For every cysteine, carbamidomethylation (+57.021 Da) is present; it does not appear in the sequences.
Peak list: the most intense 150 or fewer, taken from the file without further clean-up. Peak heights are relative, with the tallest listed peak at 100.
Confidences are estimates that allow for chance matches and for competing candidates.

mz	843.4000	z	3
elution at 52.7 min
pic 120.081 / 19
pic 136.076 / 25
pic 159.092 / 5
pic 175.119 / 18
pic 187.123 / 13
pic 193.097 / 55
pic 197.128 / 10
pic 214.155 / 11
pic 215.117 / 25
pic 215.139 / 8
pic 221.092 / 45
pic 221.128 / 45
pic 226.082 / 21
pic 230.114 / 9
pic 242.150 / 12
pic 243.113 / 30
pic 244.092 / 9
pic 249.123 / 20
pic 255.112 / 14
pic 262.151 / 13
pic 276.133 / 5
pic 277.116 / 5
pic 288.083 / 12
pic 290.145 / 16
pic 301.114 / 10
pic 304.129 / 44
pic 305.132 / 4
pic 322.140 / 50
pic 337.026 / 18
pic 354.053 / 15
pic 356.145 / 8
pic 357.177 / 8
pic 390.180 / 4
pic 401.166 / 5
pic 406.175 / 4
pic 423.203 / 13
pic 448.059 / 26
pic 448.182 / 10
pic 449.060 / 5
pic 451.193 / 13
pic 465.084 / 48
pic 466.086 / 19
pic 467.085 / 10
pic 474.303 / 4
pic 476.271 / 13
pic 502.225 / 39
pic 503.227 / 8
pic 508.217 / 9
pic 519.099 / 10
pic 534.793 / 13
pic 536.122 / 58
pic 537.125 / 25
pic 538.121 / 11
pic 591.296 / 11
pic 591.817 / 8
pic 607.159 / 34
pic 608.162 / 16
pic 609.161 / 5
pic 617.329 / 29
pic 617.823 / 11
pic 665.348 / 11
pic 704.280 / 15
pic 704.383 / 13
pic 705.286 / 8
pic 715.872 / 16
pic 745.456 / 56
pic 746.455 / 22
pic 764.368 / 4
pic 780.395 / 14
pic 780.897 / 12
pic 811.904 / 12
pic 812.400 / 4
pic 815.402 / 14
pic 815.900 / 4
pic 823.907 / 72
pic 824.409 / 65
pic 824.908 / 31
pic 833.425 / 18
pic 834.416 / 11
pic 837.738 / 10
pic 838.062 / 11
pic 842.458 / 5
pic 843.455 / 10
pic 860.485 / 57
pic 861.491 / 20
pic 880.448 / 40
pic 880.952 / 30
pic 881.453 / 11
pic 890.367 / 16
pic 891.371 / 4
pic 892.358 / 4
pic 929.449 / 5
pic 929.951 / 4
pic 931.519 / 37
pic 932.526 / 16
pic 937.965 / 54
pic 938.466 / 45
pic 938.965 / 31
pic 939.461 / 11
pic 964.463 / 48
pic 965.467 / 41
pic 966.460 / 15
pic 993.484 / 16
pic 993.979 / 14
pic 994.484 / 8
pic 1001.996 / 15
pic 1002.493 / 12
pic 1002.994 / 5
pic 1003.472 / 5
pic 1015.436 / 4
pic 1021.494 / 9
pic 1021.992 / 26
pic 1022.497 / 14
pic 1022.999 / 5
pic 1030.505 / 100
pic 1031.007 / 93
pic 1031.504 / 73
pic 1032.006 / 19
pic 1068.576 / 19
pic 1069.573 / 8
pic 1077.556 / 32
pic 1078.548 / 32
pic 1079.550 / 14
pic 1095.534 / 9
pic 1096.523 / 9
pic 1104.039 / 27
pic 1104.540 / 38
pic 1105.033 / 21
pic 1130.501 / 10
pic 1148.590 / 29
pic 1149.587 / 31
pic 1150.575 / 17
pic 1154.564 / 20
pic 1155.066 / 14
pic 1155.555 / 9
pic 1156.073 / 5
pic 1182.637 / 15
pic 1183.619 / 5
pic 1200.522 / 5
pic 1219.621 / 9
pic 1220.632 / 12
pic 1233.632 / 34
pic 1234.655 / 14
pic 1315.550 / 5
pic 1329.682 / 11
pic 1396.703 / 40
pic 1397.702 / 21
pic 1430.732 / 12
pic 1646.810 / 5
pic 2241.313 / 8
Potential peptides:
* GYTFGQDISETFNHAN(deam)GLTLVSR (high, 90%)
Formula: C111H166N30O38
Explained intensity: 58%
Observed mass: 2527.178 Da
Order not shown by the fragments: G1-Y2, G17-T19, L20-V21
Identified fragments:
mz,ion
120.081,imm(F)
136.076,imm(Y)
175.119,y1
193.097,a2
197.128,int(LT-H2O)
215.139,int(LT)
221.092,b2
221.128,int(TF-CO)
244.092,int(QD)
249.123,int(TF)
262.151,y2
301.114,int(GQD)
304.129,b3-H2O
305.132,b3-H2O+i
322.140,b3
357.177,int(QDI)
448.182,int(FGQD)
451.193,b4-H2O
474.303,y4
508.217,b5-H2O
534.793,y10^2
591.817,y11^2
665.348,y12^2
715.872,y13^2
745.456,y7
746.455,y7+i
780.395,y14^2
780.897,y14^2+i
815.402,y15-NH3^2
815.900,y15-NH3^2+i
823.907,y15^2
824.409,y15^2+i
824.908,y15^2+2i
837.738,p-NH3^3
860.485,y8
861.491,y8+i
880.448,y16^2
880.952,y16^2+i
881.453,y16^2+2i
929.449,y17-NH3^2
929.951,y17-NH3^2+i
931.519,y9
932.526,y9+i
937.965,y17^2
938.466,y17^2+i
938.965,y17^2+2i
939.461,y17^2+3i
993.484,y18-NH3^2
993.979,y18-NH3^2+i
994.484,y18-NH3^2+2i
1001.996,y18^2
1002.493,y18^2+i
1002.994,y18^2+2i
1021.494,y19-H2O^2
1021.992,y19-NH3^2
1022.497,y19-NH3^2+i
1022.999,y19-NH3^2+2i
1030.505,y19^2
1031.007,y19^2+i
1031.504,y19^2+2i
1032.006,y19^2+3i
1068.576,y10
1069.573,y10+i
1095.534,y20-NH3^2
1104.039,y20^2
1104.540,y20^2+i
1105.033,y20^2+2i
1154.564,y21^2
1155.066,y21^2+i
1329.682,y12
1430.732,y13
1646.810,y15

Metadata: Sampled organism(s): Homo sapiens. Which fragmentation method? HCD.